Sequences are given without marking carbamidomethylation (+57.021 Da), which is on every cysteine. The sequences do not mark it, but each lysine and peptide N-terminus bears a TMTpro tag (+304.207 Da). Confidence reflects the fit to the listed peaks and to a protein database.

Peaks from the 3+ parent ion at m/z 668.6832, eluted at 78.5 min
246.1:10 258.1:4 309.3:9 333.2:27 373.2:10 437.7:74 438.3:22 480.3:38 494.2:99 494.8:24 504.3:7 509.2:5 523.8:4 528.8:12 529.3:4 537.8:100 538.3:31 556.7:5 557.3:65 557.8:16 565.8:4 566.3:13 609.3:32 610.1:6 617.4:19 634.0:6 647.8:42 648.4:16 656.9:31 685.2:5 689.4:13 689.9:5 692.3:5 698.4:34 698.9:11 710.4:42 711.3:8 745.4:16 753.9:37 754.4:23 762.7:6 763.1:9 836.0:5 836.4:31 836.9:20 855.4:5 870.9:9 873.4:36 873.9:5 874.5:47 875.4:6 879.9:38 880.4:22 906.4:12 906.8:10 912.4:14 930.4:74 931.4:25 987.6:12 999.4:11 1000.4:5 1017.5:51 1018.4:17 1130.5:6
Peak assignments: 246.1 y2 | 333.2 y3 | 480.3 y4 | 609.3 y5 | 710.4 y6 | 873.4 y7 | 930.4 y8 | 1017.5 y9 | 509.2 y9(2+) | 1130.5 y10 | 565.8 y10(2+) | 504.3 b3 | 617.4 b4 | 309.3 b4(2+) | 745.4 b5 | 373.2 b5(2+) | 874.5 b6 | 987.6 b7 | 537.8 b8(2+) | 647.8 b10(2+) | 698.4 b11(2+) | 763.1 b12(2+) | 836.4 b13(2+) | 879.9 b14(2+) | 692.3 y6-H2O | 855.4 y7-H2O | 912.4 y8-H2O | 556.7 y10-H2O(2+) | 528.8 b8-H2O(2+) | 689.4 b11-H2O(2+) | 753.9 b12-H2O(2+) | 870.9 b14-H2O(2+) | 906.4 b15-H2O(2+) | 610.1 y5 isotope | 711.3 y6 isotope | 875.4 b6 isotope | 931.4 y8 isotope | 1018.4 y9 isotope
ID: AAGLQELSGYTEFSAR (prob. 99%)
Elemental formula: C82[13C]7H139N21[15N]2O29 | Precursor error: -0.3 ppm | Bonds covered: 12 of 15 | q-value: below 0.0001 | Protein match: Methyltransferase, putative (KY5_0156c, A0A291Q106) | Position in protein: 279-294 | Observed mass: 2003.028 Da

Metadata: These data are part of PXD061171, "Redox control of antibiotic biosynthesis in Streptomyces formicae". Taxonomy: Streptomyces formicae. Protein digestion was performed with trypsin. For these measurements the instrument was Orbitrap Eclipse and fragmentation was done by CID. Fragment m/z values are accurate only to about 0.5.